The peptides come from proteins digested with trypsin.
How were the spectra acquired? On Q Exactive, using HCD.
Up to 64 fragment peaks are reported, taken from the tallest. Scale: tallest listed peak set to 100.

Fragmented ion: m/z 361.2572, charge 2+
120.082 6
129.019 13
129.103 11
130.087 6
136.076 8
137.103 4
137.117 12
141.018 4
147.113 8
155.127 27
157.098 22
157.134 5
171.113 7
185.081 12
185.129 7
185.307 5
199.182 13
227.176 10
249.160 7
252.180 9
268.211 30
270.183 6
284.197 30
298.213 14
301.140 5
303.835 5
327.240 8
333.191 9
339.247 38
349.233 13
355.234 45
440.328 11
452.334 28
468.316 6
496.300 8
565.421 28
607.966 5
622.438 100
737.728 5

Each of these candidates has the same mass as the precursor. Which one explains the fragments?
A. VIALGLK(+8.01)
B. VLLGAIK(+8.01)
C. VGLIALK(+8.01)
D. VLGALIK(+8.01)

Answer: C
Matched b and y ions stand at 4 for A, 4 for B, 8 for C and 5 for D.

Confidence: 99%
Identified fragments:
a2: 129.103
y1-H2O: 137.117
y1: 155.127
b2: 157.098
int IA-CO: 157.134
int GL: 171.113
int IA: 185.129
int LI-CO: 199.182
int LI: 227.176
y2: 268.211
b3: 270.183
int GLI: 284.197
int LIA: 298.213
y3: 339.247
int GLIA: 355.234
y4: 452.334
y5: 565.421
y6: 622.438